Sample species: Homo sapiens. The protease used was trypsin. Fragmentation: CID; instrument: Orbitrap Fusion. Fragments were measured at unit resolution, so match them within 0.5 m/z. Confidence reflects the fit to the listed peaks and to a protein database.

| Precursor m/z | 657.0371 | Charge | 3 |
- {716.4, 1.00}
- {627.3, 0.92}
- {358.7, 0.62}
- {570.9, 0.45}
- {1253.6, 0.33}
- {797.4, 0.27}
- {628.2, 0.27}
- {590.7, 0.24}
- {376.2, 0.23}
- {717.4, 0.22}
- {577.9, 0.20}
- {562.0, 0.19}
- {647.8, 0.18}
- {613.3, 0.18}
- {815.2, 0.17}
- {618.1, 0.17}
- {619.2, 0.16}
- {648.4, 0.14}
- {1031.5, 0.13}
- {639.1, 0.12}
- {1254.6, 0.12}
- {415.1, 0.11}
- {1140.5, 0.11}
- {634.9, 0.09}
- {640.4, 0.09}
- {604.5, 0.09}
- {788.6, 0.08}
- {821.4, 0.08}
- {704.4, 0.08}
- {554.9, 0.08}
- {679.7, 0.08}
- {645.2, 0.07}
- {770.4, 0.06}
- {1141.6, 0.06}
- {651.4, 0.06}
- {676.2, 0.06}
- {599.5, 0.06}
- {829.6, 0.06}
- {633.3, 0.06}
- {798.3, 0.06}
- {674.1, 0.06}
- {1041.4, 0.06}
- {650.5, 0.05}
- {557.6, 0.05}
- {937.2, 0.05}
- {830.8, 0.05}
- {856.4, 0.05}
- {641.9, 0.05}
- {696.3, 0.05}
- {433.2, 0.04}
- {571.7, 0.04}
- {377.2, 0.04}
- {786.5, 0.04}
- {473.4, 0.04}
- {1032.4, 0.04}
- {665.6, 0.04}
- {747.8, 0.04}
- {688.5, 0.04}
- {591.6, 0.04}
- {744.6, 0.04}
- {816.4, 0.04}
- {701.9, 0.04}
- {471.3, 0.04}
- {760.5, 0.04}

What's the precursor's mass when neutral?
Taking the proton mass 1.00728 off the m/z and then multiplying by 3 gives 1968.089 Da.

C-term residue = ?
That is lysine (K).

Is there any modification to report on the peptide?
Reportable modification: yes; a TMT 6/10/11-plex tag on K15.

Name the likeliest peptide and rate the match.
{"RELDSITPEVLPGWK[TMT6plex]": "99%"}

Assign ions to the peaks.
ion	m/z
y4(2+)	358.7
y1	376.2
y1 iso1	377.2
y5(2+)	415.1
b10(2+)	570.9
y8(2+)	577.9
b11-H2O(2+)	618.1
b11(2+)	627.3
b6-H2O	696.3
b13(2+)	704.4
y4	716.4
y4 iso1	717.4
b14(2+)	797.4
b7	815.2
b7 iso1	816.4
b9	1041.4
b10	1140.5
b10 iso1	1141.6
b11	1253.6
b11 iso1	1254.6

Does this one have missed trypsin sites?
1, after R1.